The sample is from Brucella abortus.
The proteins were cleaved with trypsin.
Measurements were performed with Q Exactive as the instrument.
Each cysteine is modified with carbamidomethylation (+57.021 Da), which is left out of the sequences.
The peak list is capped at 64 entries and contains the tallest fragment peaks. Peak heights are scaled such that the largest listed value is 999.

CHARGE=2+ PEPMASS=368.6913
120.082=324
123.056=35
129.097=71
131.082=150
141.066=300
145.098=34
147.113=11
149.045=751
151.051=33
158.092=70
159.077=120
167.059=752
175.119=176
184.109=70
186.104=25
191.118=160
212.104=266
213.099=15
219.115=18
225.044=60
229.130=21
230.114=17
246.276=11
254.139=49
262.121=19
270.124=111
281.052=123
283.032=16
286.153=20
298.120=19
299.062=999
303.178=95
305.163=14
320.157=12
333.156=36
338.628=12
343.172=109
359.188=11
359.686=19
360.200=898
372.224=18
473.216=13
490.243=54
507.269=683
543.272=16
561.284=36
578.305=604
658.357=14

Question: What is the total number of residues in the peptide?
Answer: It has 8 residues.

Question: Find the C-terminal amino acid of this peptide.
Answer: Arginine, i.e. R.

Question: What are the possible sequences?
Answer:
#1 GTAFGGAR (prob. 0.99)

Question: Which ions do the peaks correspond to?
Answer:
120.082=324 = imm. F
123.056=35 = ?
129.097=71 = ?
131.082=150 = a2
141.066=300 = b2-H2O
145.098=34 = ?
147.113=11 = ?
149.045=751 = ?
151.051=33 = ?
158.092=70 = y1-NH3
159.077=120 = b2
167.059=752 = ?
175.119=176 = y1
184.109=70 = ?
186.104=25 = ?
191.118=160 = AF-CO internal
212.104=266 = b3-H2O
213.099=15 = ?
219.115=18 = AF internal
225.044=60 = ?
229.130=21 = y2-NH3
230.114=17 = b3
246.276=11 = ?
254.139=49 = y5 2+
262.121=19 = FGG internal
270.124=111 = ?
281.052=123 = ?
283.032=16 = ?
286.153=20 = y3-NH3
298.120=19 = ?
299.062=999 = ?
303.178=95 = y3
305.163=14 = ?
320.157=12 = ?
333.156=36 = AFGG internal
338.628=12 = ?
343.172=109 = y4-NH3
359.188=11 = ?
359.686=19 = precursor-H2O 2+
360.200=898 = y4
372.224=18 = ?
473.216=13 = b6-H2O
490.243=54 = y5-NH3
507.269=683 = y5
543.272=16 = ?
561.284=36 = y6-NH3
578.305=604 = y6
658.357=14 = ?

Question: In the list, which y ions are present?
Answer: y1, y3, y4, y5 and y6.

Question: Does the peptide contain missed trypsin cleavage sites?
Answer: There are none.

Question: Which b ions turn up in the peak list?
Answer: b2 and b3.